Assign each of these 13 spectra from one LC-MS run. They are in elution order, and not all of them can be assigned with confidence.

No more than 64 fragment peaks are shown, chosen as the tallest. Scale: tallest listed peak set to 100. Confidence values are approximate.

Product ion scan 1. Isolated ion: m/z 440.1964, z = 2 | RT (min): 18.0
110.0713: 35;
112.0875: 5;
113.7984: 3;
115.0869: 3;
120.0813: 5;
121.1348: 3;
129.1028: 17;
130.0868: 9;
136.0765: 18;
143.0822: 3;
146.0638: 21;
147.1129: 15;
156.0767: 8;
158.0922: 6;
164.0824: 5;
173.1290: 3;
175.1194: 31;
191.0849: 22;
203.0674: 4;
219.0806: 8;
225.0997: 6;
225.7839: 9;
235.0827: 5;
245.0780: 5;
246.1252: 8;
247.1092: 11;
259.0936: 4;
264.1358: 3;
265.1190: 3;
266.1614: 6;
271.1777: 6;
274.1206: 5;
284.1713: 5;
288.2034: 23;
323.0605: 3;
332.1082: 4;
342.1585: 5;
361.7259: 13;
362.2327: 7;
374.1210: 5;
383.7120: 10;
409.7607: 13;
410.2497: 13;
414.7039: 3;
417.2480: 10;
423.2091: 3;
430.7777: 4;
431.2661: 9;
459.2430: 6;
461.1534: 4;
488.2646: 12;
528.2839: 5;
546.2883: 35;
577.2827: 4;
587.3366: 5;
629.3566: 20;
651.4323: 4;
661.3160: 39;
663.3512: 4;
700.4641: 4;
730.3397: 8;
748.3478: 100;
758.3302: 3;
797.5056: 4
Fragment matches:
m/z 112.0875: R-NH3 immonium
m/z 158.0922: y1-NH3
m/z 175.1194: y1
m/z 191.0849: a2
m/z 203.0674: int(SD)
m/z 219.0806: b2
m/z 245.0780: int(DE)
m/z 259.0936: int(EE)
m/z 271.1777: y2-NH3
m/z 288.2034: y2
m/z 332.1082: int(SDE)
m/z 374.1210: int(DEE)
m/z 417.2480: y3
m/z 461.1534: int(SDEE)
m/z 528.2839: y4-H2O
m/z 546.2883: y4
m/z 661.3160: y5
m/z 730.3397: y6-H2O
m/z 748.3478: y6
Candidate sequences:
1) MSDEELR - almost certain
Calculated monoisotopic mass: 878.3804 Da
Intensity explained: 47%
Bonds covered: 6 of 6
Residues the ladder does not order: none

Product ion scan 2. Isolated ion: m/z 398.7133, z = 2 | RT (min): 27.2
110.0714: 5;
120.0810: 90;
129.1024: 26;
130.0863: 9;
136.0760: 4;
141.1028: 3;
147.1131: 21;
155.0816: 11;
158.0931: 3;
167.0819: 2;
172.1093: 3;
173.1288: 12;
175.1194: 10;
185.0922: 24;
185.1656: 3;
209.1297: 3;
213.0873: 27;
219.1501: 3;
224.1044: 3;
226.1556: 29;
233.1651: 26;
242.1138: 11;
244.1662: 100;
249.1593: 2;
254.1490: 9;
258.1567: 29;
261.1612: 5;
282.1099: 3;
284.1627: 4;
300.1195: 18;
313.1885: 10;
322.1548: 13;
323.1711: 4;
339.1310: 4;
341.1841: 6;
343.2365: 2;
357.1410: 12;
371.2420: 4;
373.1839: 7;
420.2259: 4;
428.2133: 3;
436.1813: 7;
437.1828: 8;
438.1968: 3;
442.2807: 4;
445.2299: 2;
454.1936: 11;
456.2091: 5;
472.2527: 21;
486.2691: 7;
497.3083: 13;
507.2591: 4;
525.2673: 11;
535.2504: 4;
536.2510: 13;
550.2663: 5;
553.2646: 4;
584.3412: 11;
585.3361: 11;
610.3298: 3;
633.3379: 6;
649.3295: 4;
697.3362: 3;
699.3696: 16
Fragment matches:
m/z 129.1024: y1-H2O
m/z 130.0863: y1-NH3
m/z 147.1131: y1
m/z 185.0922: a2
m/z 213.0873: b2
m/z 224.1044: int(SPG-H2O)
m/z 226.1556: y2-H2O
m/z 242.1138: int(SPG)
m/z 244.1662: y2
m/z 249.1593: y5++
m/z 254.1490: int(PGV)
m/z 282.1099: b3-H2O
m/z 284.1627: y6-NH3++
m/z 300.1195: b3
m/z 341.1841: y7-H2O++
m/z 343.2365: y3
m/z 357.1410: int(DSPG)
m/z 436.1813: b5-H2O
m/z 454.1936: b5
m/z 497.3083: y5
m/z 525.2673: a6
m/z 535.2504: b6-H2O
m/z 553.2646: b6
m/z 584.3412: y6
m/z 699.3696: y7
Candidate sequences:
1) PDSPGVPK - almost certain
Calculated monoisotopic mass: 795.4127 Da
Intensity explained: 52%
Bonds covered: 6 of 7
Peptide ends: one end was not made by the enzyme
Residues the ladder does not order: P4-G5

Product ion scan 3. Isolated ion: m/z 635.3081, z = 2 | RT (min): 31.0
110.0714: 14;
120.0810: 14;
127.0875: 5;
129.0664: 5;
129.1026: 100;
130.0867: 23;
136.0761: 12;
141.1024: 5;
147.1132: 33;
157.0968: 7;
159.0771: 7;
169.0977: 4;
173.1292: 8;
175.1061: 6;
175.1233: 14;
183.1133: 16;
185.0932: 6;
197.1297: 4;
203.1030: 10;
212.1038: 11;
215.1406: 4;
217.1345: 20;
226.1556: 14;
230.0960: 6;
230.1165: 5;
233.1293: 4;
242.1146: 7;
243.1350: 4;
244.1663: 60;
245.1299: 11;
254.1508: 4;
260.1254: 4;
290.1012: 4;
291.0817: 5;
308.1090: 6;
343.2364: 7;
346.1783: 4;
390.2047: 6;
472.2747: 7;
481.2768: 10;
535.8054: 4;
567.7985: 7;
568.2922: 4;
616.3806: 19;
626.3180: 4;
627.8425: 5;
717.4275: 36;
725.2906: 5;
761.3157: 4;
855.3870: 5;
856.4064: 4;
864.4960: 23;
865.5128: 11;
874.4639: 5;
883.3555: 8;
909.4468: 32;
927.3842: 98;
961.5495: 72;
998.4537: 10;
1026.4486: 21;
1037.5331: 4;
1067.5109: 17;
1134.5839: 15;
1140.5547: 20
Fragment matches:
m/z 120.0810: F immonium
m/z 129.1026: y1-H2O
m/z 130.0867: y1-NH3
m/z 147.1132: y1
m/z 175.1061: a2
m/z 185.0932: b2-H2O
m/z 203.1030: b2
m/z 226.1556: y2-H2O
m/z 242.1146: b3-H2O
m/z 244.1663: y2
m/z 260.1254: b3
m/z 343.2364: y3
m/z 346.1783: int(TPF)
m/z 909.4468: y8
m/z 927.3842: b9
m/z 998.4537: a10
m/z 1026.4486: b10
m/z 1067.5109: y10
Candidate sequences:
1) TTGTPFNADVPK + a sodium ion in place of a proton (+21.982 Da) (site open) - highly likely
Source protein: Dirigent protein (ver2, O80370)

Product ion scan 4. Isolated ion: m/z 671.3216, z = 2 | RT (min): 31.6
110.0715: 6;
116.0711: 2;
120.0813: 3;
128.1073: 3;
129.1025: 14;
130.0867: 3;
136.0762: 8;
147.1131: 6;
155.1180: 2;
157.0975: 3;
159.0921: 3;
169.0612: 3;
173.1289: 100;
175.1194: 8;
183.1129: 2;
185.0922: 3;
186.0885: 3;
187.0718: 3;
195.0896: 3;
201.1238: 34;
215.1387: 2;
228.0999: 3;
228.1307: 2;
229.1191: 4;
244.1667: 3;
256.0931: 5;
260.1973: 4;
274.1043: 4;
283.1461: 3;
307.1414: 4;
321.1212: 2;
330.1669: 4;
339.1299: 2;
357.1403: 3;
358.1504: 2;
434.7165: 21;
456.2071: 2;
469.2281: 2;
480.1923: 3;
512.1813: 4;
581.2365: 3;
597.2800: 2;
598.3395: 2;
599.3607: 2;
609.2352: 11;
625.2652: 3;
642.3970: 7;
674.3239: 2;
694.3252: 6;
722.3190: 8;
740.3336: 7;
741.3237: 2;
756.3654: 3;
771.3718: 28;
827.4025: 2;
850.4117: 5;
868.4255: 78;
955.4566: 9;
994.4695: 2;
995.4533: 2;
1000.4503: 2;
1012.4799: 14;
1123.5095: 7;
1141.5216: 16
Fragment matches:
m/z 129.1025: y1-H2O
m/z 130.0867: y1-NH3
m/z 147.1131: y1
m/z 157.0975: int(SP-CO)
m/z 169.0612: int(EG-H2O)
m/z 173.1289: a2
m/z 183.1129: b2-H2O
m/z 185.0922: int(SP)
m/z 187.0718: int(EG)
m/z 201.1238: b2
m/z 229.1191: int(VE)
m/z 256.0931: int(EGS-H2O)
m/z 260.1973: y2
m/z 274.1043: int(EGS)
m/z 330.1669: b3
m/z 434.7165: y8++
m/z 456.2071: b5-H2O
m/z 469.2281: y9-H2O++
m/z 480.1923: int(PPD(-h2o)GM)
m/z 512.1813: int(PD(-h2o)GME)
m/z 609.2352: int(PPD(-h2o)GME)
m/z 625.2652: int(PD(-h2o)GMEL)
m/z 674.3239: y6
m/z 771.3718: y7
m/z 850.4117: y8-H2O
m/z 868.4255: y8
m/z 955.4566: y9
m/z 994.4695: y10-H2O
m/z 995.4533: y10-NH3
m/z 1012.4799: y10
m/z 1123.5095: y11-H2O
m/z 1141.5216: y11
Candidate sequences:
1) TVEGSPPD(-h2o)GMELK - about even
2) TVEGSPPDGME(-h2o)LK - less likely

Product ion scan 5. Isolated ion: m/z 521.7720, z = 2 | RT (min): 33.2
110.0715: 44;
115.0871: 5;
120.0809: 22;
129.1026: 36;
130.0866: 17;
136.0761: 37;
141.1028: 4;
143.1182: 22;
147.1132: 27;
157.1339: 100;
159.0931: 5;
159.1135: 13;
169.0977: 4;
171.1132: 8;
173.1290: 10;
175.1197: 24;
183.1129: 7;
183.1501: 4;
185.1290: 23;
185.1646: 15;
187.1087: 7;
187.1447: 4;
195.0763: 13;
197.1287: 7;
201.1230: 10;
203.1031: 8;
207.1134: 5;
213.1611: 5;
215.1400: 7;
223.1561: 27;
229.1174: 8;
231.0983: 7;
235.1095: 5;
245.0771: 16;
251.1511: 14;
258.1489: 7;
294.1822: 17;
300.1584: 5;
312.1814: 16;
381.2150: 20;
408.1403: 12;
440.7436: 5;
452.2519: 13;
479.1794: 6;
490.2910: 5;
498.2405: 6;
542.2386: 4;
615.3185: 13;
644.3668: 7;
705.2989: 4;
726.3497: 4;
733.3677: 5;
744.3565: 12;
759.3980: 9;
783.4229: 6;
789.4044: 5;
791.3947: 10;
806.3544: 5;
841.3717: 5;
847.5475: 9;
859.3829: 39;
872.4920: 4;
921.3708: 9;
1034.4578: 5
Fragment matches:
m/z 110.0715: H immonium
m/z 129.1026: y1-H2O
m/z 130.0866: y1-NH3
m/z 147.1132: y1
m/z 159.0931: W immonium
m/z 223.1561: a2
m/z 251.1511: b2
m/z 258.1489: y2-H2O
m/z 490.2910: y4
m/z 791.3947: y6
Candidate sequences:
1) HIWDTLEK with an M+1 precursor - about even

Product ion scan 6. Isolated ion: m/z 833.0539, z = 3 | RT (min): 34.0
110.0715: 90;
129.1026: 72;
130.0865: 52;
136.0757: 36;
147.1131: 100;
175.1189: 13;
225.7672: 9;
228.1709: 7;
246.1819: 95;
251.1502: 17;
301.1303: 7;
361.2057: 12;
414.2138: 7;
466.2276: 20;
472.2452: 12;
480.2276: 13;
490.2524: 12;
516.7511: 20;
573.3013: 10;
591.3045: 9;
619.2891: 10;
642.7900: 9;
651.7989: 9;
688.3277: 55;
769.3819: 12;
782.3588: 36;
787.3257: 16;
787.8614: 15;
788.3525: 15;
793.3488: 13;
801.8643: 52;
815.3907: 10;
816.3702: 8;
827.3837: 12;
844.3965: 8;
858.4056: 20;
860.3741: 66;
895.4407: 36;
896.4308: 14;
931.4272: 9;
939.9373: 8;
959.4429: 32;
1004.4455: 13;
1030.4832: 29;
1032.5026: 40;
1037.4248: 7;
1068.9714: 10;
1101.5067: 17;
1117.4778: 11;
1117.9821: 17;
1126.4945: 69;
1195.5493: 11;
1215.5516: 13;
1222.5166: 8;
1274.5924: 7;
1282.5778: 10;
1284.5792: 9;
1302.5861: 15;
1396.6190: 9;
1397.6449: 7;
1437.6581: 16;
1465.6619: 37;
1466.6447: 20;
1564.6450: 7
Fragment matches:
m/z 110.0715: H immonium
m/z 129.1026: y1-H2O
m/z 130.0865: y1-NH3
m/z 136.0757: Y immonium
m/z 147.1131: y1
m/z 228.1709: y2-H2O
m/z 246.1819: y2
m/z 251.1502: int(HL)
m/z 301.1303: int(YH)
m/z 361.2057: y3
m/z 414.2138: int(YHL)
m/z 472.2452: b4
m/z 480.2276: b9++
m/z 490.2524: y4
m/z 516.7511: y8++
m/z 573.3013: b5
m/z 619.2891: y5
m/z 642.7900: b13-H2O++
m/z 651.7989: b13++
m/z 688.3277: b6
m/z 782.3588: y6
m/z 793.3488: b15-NH3++
m/z 801.8643: b15++
m/z 827.3837: prec-NH3+++
m/z 858.4056: b16++
m/z 860.3741: b8
m/z 895.4407: y7
m/z 931.4272: b17-NH3++
m/z 939.9373: b17++
m/z 959.4429: b9
m/z 1004.4455: b18++
m/z 1030.4832: b10
m/z 1032.5026: y8
m/z 1068.9714: b19++
m/z 1101.5067: b11
m/z 1117.4778: b20-H2O++
m/z 1117.9821: b20-NH3++
m/z 1126.4945: b20++
m/z 1195.5493: y9
m/z 1215.5516: b12
m/z 1274.5924: a13
m/z 1282.5778: y10
m/z 1284.5792: b13-H2O
m/z 1302.5861: b13
m/z 1396.6190: y11
m/z 1437.6581: a14
m/z 1465.6619: b14
Candidate sequences:
1) ISDRTN(deam)GDVAANSYHLYEEDVK - highly likely
Calculated monoisotopic mass: 2496.1405 Da
Intensity explained: 86%
Bonds covered: 17 of 21
Residues the ladder does not order: I1-R4, G7-D8

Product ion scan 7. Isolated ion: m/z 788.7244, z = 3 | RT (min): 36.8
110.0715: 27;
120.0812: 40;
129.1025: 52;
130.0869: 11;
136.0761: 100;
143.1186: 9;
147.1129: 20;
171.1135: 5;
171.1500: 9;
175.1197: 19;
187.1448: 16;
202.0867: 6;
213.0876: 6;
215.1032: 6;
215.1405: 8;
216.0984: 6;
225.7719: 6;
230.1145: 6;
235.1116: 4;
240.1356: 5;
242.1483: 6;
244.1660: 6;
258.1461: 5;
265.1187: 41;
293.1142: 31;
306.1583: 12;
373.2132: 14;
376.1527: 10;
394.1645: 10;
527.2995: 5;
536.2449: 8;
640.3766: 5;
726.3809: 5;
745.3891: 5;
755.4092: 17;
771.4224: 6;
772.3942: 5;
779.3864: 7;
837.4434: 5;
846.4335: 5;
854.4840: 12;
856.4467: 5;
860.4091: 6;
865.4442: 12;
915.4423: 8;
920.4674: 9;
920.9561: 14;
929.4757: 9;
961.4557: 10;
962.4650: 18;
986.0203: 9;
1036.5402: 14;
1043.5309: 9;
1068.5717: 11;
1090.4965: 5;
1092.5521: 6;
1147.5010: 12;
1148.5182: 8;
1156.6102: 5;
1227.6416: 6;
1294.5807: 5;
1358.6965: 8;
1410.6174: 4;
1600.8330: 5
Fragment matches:
m/z 120.0812: F immonium
m/z 129.1025: y1-H2O
m/z 130.0869: y1-NH3
m/z 147.1129: y1
m/z 242.1483: y4-H2O++
m/z 258.1461: y2-H2O
m/z 373.2132: y3
m/z 527.2995: b5
m/z 640.3766: b6
m/z 745.3891: y6
m/z 755.4092: b7
m/z 837.4434: b8-NH3
m/z 854.4840: b8
m/z 860.4091: y7
m/z 961.4557: y8
m/z 962.4650: y8 isotope
m/z 1068.5717: b10
m/z 1090.4965: y9
m/z 1147.5010: y10
m/z 1294.5807: y11
Candidate sequences:
1) KNNVALDVVDFGETDDEKPEK with an M+2 precursor - almost certain
Calculated monoisotopic mass: 2361.1336 Da
Intensity explained: 34%
Bonds covered: 12 of 20
Residues the ladder does not order: K1-A5, V9-D10, D16-K18, P19-E20

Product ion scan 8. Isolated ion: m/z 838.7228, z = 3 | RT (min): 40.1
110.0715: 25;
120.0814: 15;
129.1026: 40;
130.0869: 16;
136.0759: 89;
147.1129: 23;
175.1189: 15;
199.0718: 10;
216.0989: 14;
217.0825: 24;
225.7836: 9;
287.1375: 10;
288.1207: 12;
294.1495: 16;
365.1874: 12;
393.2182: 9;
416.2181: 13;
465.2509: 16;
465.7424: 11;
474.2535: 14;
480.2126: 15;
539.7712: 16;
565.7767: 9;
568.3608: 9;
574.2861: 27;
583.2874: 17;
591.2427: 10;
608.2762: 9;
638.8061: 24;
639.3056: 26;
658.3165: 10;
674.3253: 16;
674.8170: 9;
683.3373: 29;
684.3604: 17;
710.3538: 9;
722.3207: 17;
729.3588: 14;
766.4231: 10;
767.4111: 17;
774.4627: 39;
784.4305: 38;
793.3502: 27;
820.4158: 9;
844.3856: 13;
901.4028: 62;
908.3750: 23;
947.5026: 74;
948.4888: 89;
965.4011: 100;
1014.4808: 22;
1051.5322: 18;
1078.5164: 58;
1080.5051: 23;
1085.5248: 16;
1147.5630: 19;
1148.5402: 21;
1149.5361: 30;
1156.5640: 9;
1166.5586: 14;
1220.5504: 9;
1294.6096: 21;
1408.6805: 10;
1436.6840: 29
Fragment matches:
m/z 129.1026: y1-H2O
m/z 130.0869: y1-NH3
m/z 136.0759: Y immonium
m/z 147.1129: y1
m/z 199.0718: int(DT-H2O)
m/z 217.0825: int(DT)
m/z 288.1207: int(ADT)
m/z 294.1495: y2
m/z 365.1874: y3
m/z 465.2509: b8-H2O++
m/z 465.7424: b8-NH3++
m/z 474.2535: b8++
m/z 480.2126: y4
m/z 539.7712: b9++
m/z 568.3608: b5
m/z 574.2861: b10-H2O++
m/z 583.2874: b10++
m/z 591.2427: y5-NH3
m/z 608.2762: y5
m/z 638.8061: b11-H2O++
m/z 639.3056: b11-NH3++
m/z 658.3165: y6-CH4SO
m/z 674.3253: b12-H2O++
m/z 674.8170: b12-NH3++
m/z 683.3373: b12++
m/z 722.3207: y6
m/z 766.4231: b7-H2O
m/z 767.4111: b7-NH3
m/z 784.4305: b7
m/z 793.3502: y7
m/z 844.3856: y8-CH4SO
m/z 901.4028: y9-CH4SO
m/z 908.3750: y8
m/z 947.5026: b8
m/z 965.4011: y9
m/z 1014.4808: y10-CH4SO
m/z 1078.5164: b9
m/z 1085.5248: y11-CH4SO
m/z 1147.5630: b10-H2O
m/z 1148.5402: b10-NH3
m/z 1149.5361: y11
m/z 1156.5640: y12-CH4SO
m/z 1220.5504: y12
m/z 1294.6096: b11
m/z 1408.6805: a13
m/z 1436.6840: b13
Candidate sequences:
1) RVQLADTYMSQ(deam)AALGDANQDAM(ox)K - highly likely
Calculated monoisotopic mass: 2513.1526 Da
Intensity explained: 76%
Bonds covered: 17 of 22
Residues the ladder does not order: R1-A5, D6-T7

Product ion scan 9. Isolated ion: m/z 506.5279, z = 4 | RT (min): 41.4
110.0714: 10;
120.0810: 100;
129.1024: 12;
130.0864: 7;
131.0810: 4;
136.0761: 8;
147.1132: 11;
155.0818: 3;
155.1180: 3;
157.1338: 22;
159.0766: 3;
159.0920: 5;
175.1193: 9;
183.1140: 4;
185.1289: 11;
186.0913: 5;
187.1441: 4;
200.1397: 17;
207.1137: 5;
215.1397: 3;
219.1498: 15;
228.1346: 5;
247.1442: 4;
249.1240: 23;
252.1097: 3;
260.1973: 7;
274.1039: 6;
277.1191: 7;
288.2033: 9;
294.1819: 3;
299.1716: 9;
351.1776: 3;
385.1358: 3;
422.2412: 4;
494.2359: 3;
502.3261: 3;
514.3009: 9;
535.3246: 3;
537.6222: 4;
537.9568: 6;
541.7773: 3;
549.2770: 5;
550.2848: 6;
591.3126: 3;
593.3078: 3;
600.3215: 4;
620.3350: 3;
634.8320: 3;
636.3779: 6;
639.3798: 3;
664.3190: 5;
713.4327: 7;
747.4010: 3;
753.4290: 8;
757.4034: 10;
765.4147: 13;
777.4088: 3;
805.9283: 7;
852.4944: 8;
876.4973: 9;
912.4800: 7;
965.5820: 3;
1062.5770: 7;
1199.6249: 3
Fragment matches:
m/z 110.0714: H immonium
m/z 136.0761: Y immonium
m/z 157.1338: a2
m/z 159.0920: W immonium
m/z 175.1193: y1
m/z 185.1289: b2
m/z 288.2033: y2
m/z 299.1716: b3
m/z 514.3009: y4
m/z 537.6222: y14+++
m/z 537.9568: y14+++ isotope
m/z 549.2770: int(PGASVH)
m/z 550.2848: int(PGASVH) isotope
m/z 591.3126: y9-H2O++
m/z 600.3215: y9++
m/z 713.4327: y6
m/z 757.4034: y13++
m/z 805.9283: y14++
m/z 876.4973: y7
m/z 1062.5770: y8
m/z 1199.6249: y9
Candidate sequences:
1) ALNIPGASVHWYAKPEIR with an M+1 precursor - almost certain
Calculated monoisotopic mass: 2021.0847 Da
Intensity explained: 32%
Bonds covered: 11 of 17
Residues the ladder does not order: A1-L2, G6-V9, A13-K14, P15-E16

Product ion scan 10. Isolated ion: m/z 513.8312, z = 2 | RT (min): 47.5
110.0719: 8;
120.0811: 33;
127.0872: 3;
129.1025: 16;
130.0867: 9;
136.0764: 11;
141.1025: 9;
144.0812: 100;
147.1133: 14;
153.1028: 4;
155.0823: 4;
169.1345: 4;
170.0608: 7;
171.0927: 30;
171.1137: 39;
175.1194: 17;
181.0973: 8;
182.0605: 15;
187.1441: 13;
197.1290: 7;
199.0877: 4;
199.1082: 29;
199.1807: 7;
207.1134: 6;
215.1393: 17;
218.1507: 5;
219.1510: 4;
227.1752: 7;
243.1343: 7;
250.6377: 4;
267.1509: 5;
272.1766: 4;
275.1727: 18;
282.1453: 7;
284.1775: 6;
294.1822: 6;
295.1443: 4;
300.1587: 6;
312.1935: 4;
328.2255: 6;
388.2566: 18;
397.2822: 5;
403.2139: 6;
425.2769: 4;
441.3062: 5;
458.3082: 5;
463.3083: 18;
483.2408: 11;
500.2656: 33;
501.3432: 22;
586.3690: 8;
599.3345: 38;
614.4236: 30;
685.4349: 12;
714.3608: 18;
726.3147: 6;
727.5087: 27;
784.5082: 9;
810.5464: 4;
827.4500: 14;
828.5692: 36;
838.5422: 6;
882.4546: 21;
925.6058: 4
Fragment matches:
m/z 129.1025: y1-H2O
m/z 130.0867: y1-NH3
m/z 147.1133: y1
m/z 171.1137: a2
m/z 181.0973: b2-H2O
m/z 199.1082: b2
m/z 218.1507: y2
m/z 275.1727: y3
m/z 282.1453: b3-H2O
m/z 294.1822: int(PTL-H2O)
m/z 300.1587: b3
m/z 312.1935: int(PTL)
m/z 328.2255: int(TLL)
m/z 388.2566: y4
m/z 397.2822: int(LLLG)
m/z 425.2769: int(PTLL)
m/z 441.3062: int(TLLL)
m/z 463.3083: y9++
m/z 501.3432: y5
m/z 614.4236: y6
m/z 727.5087: y7
m/z 810.5464: y8-H2O
m/z 925.6058: y9
Candidate sequences:
1) TPTLLLLGAK - more likely than not

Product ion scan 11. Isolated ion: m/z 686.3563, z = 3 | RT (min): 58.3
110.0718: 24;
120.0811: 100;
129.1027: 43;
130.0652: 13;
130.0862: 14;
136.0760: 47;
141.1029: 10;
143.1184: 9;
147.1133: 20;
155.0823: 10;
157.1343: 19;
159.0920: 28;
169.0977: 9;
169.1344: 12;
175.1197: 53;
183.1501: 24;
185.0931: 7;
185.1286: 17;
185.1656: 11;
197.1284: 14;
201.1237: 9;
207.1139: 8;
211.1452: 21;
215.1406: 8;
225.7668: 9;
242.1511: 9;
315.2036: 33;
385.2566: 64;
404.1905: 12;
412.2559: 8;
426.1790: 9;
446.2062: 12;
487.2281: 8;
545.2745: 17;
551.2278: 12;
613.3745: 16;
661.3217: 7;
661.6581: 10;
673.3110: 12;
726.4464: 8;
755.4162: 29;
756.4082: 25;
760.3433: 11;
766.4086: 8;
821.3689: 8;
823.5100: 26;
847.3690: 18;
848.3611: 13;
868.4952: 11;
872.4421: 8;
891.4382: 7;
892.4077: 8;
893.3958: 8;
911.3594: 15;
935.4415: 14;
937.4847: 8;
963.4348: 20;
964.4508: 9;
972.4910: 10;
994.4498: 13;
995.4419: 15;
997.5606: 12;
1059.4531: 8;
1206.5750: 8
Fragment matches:
m/z 157.1343: a2
m/z 175.1197: y1
m/z 185.1286: b2
m/z 385.2566: y3
m/z 412.2559: y7++
m/z 613.3745: y5
m/z 726.4464: y6
m/z 821.3689: b7
m/z 823.5100: y7
m/z 872.4421: y16++
m/z 892.4077: b8
m/z 935.4415: a9
m/z 963.4348: b9
m/z 972.4910: y18++
m/z 997.5606: y9
Candidate sequences:
1) IAEQLEDAAPSSPLLDPLR plus a sodium ion in place of a proton (+21.982 Da), site not determined - highly likely

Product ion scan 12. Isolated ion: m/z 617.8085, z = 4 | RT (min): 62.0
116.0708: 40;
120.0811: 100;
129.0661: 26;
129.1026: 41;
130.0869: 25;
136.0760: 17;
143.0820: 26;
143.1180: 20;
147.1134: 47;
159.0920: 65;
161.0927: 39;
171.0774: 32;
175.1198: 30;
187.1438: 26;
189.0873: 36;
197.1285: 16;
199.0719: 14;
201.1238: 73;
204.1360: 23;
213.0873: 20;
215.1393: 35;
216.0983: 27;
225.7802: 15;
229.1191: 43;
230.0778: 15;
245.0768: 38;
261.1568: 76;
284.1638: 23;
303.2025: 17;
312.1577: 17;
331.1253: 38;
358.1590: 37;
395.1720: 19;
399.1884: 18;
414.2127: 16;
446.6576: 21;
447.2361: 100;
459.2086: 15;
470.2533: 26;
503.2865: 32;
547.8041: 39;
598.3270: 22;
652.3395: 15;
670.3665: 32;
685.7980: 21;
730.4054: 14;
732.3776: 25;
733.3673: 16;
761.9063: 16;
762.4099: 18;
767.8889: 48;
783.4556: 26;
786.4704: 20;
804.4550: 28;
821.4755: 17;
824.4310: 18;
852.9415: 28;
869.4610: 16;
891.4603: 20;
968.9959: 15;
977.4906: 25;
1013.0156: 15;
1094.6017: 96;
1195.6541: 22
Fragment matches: nothing assigned
Candidate sequences: none found

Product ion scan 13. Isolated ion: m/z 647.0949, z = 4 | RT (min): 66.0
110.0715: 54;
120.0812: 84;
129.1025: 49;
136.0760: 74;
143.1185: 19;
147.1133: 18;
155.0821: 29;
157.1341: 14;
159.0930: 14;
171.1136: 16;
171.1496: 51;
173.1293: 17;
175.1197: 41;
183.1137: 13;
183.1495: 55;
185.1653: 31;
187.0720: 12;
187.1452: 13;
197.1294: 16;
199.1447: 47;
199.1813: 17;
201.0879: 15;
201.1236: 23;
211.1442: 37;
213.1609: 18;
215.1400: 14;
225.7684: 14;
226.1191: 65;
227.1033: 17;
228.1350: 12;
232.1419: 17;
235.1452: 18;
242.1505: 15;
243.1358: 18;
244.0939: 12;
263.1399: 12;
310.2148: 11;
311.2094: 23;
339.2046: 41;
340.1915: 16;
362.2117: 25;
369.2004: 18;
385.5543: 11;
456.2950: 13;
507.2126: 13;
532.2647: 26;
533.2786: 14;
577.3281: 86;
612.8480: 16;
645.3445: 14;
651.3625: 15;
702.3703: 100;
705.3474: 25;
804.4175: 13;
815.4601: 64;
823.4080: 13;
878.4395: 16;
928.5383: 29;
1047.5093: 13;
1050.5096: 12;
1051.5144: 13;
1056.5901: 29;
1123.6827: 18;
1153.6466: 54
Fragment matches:
m/z 110.0715: H immonium
m/z 136.0760: Y immonium
m/z 143.1185: int(VA-CO)
m/z 155.0821: int(PG)
m/z 171.1136: int(VA)
m/z 171.1496: a2
m/z 175.1197: y1
m/z 187.0720: int(AD)
m/z 199.1447: b2
m/z 201.0879: int(EA)
m/z 215.1400: int(LE-CO)
m/z 226.1191: int(APG)
m/z 232.1419: y2
m/z 235.1452: int(VY-CO)
m/z 242.1505: int(GAL)
m/z 243.1358: int(LE)
m/z 244.0939: int(ADG)
m/z 263.1399: int(VY)
m/z 339.2046: int(PGAL)
m/z 362.2117: b3
m/z 369.2004: y3
m/z 507.2126: int(YVED)
m/z 532.2647: y4
m/z 577.3281: y11++
m/z 612.8480: y12++
m/z 645.3445: y5
m/z 702.3703: y6
m/z 705.3474: b6
m/z 804.4175: b7
m/z 815.4601: y7
m/z 928.5383: y8
m/z 1047.5093: b10
m/z 1056.5901: y10
m/z 1153.6466: y11
Candidate sequences:
1) VVYVEDVADGLEAAPGALIGLYHGR with an M+1 precursor - almost certain
Calculated monoisotopic mass: 2583.3333 Da
Intensity explained: 63%
Bonds covered: 16 of 24
Source protein: Enoyl reductase (ER) domain-containing protein (LOC123077248, A0A3B6GQY5)
Residues the ladder does not order: V4-D6, A8-G10, L11-A13, G16-A17

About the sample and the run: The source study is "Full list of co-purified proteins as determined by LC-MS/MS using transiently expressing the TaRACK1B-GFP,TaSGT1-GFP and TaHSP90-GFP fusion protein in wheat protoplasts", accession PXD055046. Biological source: Triticum aestivum. Sample details: material: protoplasts; genotype: transient expression of TaSGT1-GFP; treatment: bait TaSGT1-GFP; time: 16 h after transfection; extract: immunoprecipitation eluate. The protease used was trypsin. MS/MS fragmentation: HCD.